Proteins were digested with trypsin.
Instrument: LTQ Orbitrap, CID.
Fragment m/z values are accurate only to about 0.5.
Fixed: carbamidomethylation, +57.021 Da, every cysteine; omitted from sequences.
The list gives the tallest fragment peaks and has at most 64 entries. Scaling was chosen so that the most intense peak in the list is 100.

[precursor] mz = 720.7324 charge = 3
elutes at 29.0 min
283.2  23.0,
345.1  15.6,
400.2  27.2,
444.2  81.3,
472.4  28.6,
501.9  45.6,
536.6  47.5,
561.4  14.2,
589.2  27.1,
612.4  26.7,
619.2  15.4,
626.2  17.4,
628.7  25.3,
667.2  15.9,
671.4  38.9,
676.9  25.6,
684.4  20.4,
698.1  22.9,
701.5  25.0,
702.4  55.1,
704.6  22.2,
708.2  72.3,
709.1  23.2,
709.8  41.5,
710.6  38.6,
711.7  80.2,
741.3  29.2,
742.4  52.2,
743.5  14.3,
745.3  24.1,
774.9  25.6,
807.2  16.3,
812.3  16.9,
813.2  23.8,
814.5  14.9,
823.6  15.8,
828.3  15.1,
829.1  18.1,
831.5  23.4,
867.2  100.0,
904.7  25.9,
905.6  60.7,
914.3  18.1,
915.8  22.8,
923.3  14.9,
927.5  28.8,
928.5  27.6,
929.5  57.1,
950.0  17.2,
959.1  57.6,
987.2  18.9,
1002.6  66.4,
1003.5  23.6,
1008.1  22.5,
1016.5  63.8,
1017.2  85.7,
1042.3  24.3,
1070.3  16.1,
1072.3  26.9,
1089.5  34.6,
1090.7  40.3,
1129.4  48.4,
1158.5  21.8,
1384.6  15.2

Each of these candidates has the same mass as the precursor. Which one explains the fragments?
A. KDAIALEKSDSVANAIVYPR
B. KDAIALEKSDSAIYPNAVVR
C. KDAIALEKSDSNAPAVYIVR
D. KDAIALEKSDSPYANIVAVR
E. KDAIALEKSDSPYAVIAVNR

It is D, KDAIALEKSDSPYANIVAVR.

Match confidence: 99%
Marked peaks: 345.1: y_3 +AVR, 444.2: y_4 +V, 671.4: y_6 +NI, 742.4: y_7 +A, 905.6: y_8 +Y, 1002.6: y_9 +P, 501.9: y_9^2, 1089.5: y_10 +S, 774.9: y_14^2, 831.5: y_15^2 +L, 867.2: y_16^2 +A, 923.3: y_17^2 +I, 959.1: y_18^2 +A, 1016.5: y_19^2 +D, 612.4: b_6, 741.3: b_7 +E, 536.6: b_10^2 +KSD, 1158.5: b_11 +S, 628.7: b_12^2 +P, 709.8: b_13^2 +Y, 745.3: b_14^2 +A, 400.2: a_4, 743.5: y_7 M+1, 1003.5: y_9 M+1